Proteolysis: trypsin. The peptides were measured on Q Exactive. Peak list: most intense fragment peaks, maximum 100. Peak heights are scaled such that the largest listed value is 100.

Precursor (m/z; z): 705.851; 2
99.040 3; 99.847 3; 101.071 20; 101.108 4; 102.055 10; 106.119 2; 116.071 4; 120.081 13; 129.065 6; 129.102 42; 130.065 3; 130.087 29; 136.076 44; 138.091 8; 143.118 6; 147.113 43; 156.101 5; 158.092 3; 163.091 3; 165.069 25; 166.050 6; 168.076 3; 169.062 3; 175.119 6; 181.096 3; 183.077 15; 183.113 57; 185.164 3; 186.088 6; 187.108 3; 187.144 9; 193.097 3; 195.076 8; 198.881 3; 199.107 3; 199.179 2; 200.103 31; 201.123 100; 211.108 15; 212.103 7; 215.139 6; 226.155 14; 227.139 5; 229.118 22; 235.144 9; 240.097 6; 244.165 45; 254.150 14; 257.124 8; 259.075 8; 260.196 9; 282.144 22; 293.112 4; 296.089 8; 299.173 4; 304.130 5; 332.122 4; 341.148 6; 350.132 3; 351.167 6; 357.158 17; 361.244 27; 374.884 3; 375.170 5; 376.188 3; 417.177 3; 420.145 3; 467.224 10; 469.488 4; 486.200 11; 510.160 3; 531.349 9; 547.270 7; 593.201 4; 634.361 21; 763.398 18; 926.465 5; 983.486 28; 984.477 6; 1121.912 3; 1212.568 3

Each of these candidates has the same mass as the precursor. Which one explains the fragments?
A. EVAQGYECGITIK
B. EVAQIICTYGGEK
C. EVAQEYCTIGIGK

EVAQGYECGITIK (A). b and y ions matched in the spectrum: 9 for A, 3 for B and 3 for C.

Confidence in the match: 99%
Peaks accounted for: 201.123: a2 | 136.076: imm. Y | 147.113: y1 | 129.102: y1-H2O | 200.103: int. AQ | 130.087: y1-NH3 | 983.486: y9 | 361.244: y3 | 282.144: b3-H2O | 229.118: b2 | 634.361: y6 | 101.071: imm. Q | 763.398: y7 | 211.108: b2-H2O | 467.224: b5-H2O | 102.055: a1 | 260.196: y2 | 187.144: int. IT-CO | 531.349: y5 | 257.124: int. AQG | 547.270: y10-H2O(2+) | 186.088: int. QG | 215.139: int. IT | 375.170: int. CGIT | 926.465: y8 | 101.108: imm. K | 293.112: int. YE | 299.173: int. VAQ | 332.122: int. GYE-H2O | 350.132: int. GYE | 158.092: int. QG-CO